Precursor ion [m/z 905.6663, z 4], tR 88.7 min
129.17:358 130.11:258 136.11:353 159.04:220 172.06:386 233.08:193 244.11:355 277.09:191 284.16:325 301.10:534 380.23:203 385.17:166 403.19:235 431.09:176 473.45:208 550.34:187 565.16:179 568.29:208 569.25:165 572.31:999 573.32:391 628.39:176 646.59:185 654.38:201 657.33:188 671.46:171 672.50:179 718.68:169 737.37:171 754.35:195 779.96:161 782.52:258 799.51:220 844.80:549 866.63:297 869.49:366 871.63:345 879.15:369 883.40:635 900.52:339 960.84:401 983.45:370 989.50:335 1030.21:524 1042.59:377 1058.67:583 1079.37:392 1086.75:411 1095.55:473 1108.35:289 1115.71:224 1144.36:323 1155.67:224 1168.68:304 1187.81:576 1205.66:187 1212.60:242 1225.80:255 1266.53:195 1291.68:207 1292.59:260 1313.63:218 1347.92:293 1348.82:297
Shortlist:
1. GNEFFCEVDEDYIQDKFNLTGLNEQVPHYR, almost certain
Elemental formula: C161H231N41O53S; Monoisotopic mass: 3618.6362 Da; Mass error: -0.0 ppm; Cleavages seen: 13 of 29; Residues the ladder does not order: G1-N2, F4-V8, D9-E10, D11-Y12, Q14-L19, N23-E24, P27-R30
Annotated peaks:
129.17 358 none
130.11 258 none
136.11 353 Imm-Y
159.04 220 none
172.06 386 b2
233.08 193 none
244.11 355 none
277.09 191 none
284.16 325 none
301.10 534 b3
380.23 203 none
385.17 166 none
403.19 235 none
431.09 176 b4-NH3
473.45 208 none
550.34 187 none
565.16 179 none
568.29 208 none
569.25 165 none
572.31 999 y4
573.32 391 y4 M+1
628.39 176 none
646.59 185 none
654.38 201 y5-NH3
657.33 188 y11 2+
671.46 171 y5
672.50 179 none
718.68 169 none
737.37 171 none
754.35 195 none
779.96 161 none
782.52 258 none
799.51 220 y6
844.80 549 none
866.63 297 none
869.49 366 none
871.63 345 none
879.15 369 none
883.40 635 none
900.52 339 none
960.84 401 none
983.45 370 none
989.50 335 none
1030.21 524 y17 2+
1042.59 377 y8
1058.67 583 none
1079.37 392 none
1086.75 411 y18 2+
1095.55 473 none
1108.35 289 none
1115.71 224 none
1144.36 323 none
1155.67 224 y9
1168.68 304 none
1187.81 576 none
1205.66 187 none
1212.60 242 y10
1225.80 255 y20 2+
1266.53 195 none
1291.68 207 none
1292.59 260 none
1313.63 218 y11
1347.92 293 y22 2+
1348.82 297 none

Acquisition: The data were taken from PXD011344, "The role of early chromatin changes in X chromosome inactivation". The sample was obtained from Mus musculus. Sample conditions: strain: TX1072 female embryonic stem cell line or derived clone; material: embryonic stem cell nuclear extract; extract: anti-FLAG immunoprecipitation, on-bead digest. Cleavage enzyme: trypsin. Mass spectrometer: Orbitrap Fusion. Fragmentation method: HCD. Fragment masses are of low resolution, good to about 0.5 m/z.